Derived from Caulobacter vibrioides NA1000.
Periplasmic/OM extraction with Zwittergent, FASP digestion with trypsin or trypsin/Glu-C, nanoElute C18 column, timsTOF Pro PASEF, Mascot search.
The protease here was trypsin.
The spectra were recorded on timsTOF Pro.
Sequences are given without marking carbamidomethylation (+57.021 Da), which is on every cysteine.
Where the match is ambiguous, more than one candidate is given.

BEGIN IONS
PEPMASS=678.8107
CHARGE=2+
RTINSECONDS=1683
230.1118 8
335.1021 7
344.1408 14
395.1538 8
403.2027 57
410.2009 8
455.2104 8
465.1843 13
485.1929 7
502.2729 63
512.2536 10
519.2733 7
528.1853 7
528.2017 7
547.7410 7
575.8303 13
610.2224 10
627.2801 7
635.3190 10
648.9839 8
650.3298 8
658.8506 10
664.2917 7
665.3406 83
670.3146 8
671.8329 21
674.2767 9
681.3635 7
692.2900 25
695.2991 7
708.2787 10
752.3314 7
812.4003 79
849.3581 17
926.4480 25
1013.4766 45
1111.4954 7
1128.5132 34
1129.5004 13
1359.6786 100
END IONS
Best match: DLDSNFYVNNR
P(correct): 0.99
Mods: none
Chemical formula: C58H85N17O21
Matched intensity: 58%
Bond coverage: 7 of 10
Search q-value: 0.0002
Protein's organism: Caulobacter vibrioides
Termini: one end was not made by the enzyme
Ion assignments: 344.1408 = b3, 403.2027 = y3, 455.2104 = y7-17^2, 502.2729 = y4, 528.2017 = b5-17, 664.2917 = a6, 665.3406 = y5, 674.2767 = b6-18, 692.2900 = b6, 812.4003 = y6, 926.4480 = y7, 1013.4766 = y8, 1111.4954 = y9-17, 1128.5132 = y9